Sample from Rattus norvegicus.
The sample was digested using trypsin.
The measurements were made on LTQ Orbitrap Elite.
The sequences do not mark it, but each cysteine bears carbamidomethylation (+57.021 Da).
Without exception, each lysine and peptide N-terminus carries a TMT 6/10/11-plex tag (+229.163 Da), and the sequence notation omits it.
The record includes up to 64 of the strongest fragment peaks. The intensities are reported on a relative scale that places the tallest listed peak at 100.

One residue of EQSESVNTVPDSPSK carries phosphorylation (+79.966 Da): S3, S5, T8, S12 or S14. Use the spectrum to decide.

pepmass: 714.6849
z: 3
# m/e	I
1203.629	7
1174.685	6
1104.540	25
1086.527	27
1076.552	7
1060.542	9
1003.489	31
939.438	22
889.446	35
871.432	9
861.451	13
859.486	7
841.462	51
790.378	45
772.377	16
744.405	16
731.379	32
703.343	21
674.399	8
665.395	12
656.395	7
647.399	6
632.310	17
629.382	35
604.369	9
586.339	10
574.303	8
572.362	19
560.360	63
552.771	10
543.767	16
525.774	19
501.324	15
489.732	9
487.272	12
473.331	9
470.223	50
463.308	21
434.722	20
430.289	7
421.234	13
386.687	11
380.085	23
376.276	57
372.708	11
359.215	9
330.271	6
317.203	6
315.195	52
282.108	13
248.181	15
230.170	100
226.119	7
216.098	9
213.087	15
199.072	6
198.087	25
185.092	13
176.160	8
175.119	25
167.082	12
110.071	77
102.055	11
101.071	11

y2 at 463.308 and y3 at 560.360 can be matched with the modification on S12, but not with it on S14. Agreement with y6^2 at 470.223, y6 at 939.438 and b8 at 1104.540 is found for S12 but not for T8. Compatible with y6^2 at 470.223, b5 at 790.378 and b6 at 889.446: S12. Not compatible: S5. Localized to S12: EQSESVNTVPDS(ph)PSK.

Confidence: 0.99
Peak assignments: whole tag (230.170), y3 (560.360), y1 (376.276), y4-H3PO4^2 (315.195), y6-H3PO4 (841.462), y6^2 (470.223), b5 (790.378), y4-H3PO4 (629.382), b6 (889.446), b7 (1003.489), b8-H2O (1086.527), b8 (1104.540), int. QS-H2O (198.087), int. PDS(ph) (380.085), y6 (939.438), b4 (703.343), y2 (463.308), y5-H3PO4 (744.405), int. PD (213.087), y6-H3PO4^2 (421.234), int. PS (185.092), a6 (861.451), b2 (487.272), int. PS-H2O (167.082), Imm-Q (101.071), y5-H3PO4^2 (372.708), Imm-E (102.055), int. QS (216.098), b1 (359.215), b6-H2O (871.432), b3 (574.303)